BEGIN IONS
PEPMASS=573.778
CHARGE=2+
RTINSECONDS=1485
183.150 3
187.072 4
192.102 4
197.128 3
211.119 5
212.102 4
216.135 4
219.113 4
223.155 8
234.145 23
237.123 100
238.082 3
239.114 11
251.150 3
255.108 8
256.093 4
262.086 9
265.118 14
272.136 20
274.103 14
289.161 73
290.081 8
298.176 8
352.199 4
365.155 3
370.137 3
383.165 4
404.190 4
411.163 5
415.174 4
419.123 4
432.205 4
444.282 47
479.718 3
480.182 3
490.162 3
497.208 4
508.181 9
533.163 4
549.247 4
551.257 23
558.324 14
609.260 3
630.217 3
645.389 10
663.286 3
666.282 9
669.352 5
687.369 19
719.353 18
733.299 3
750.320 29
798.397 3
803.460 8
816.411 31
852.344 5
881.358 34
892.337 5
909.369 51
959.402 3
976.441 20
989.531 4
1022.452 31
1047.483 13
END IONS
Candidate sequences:
1) VAC[Carbamidomethyl]EENPLSK [confident, 99%]
Mods: carbamidomethylation on C3
Chemical formula: C47H79N13O18S
Theoretical neutral mass: 1145.5387 Da
Intensity explained: 25%
From protein: Mitochondrial processing peptidase, beta subunit,putative,metallo-peptidase, Clan ME, Family M16 (LMXM_34_1380, E9B617)
Position in protein: 45-54
Organism: Leishmania mexicana
Measured neutral mass: 1145.541 Da
Order taken from the database: P7-L8, S9-K10
Peak assignments:
m/z 234.15: y2+
m/z 444.28: y4+
m/z 558.32: y5+
m/z 687.37: y6+
m/z 816.41: y7+
m/z 976.44: y8+
m/z 1047.48: y9+
m/z 216.14: y2-H2O+
m/z 669.35: y6-H2O+
m/z 798.40: y7-H2O+
m/z 479.72: y8-H2O++
m/z 298.18: int(PLS)
m/z 419.12: int(C[Carbamidomethyl]EE)
m/z 490.16: int(AC[Carbamidomethyl]EE)
m/z 533.16: int(C[Carbamidomethyl]EEN)
Looks chimeric with: ATNGDTHLGGEDFDNR, 3+, precursor 573.59. Ions: y2+ 289.16, y3+ 404.19, y4+ 551.26, y5+ 666.28, y7+ 852.34, y8+ 909.37, y9+ 1022.45

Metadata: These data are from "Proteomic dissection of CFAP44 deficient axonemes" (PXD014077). The biological source of the sample is Leishmania mexicana MHOM/GT/2001/U1103. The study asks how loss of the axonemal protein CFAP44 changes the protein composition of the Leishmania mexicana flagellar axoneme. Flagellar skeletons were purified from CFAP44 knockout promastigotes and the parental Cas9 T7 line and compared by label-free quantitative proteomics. Experimental condition: strain: MHOM/GT/2001/U1103 Cas9 T7; material: flagellar skeletons (axonemes) of promastigotes; genotype: parental (Cas9 T7); extract: detergent- and salt-insoluble flagellar skeleton fraction. The protease used was trypsin. Acquisition: HCD on Q Exactive.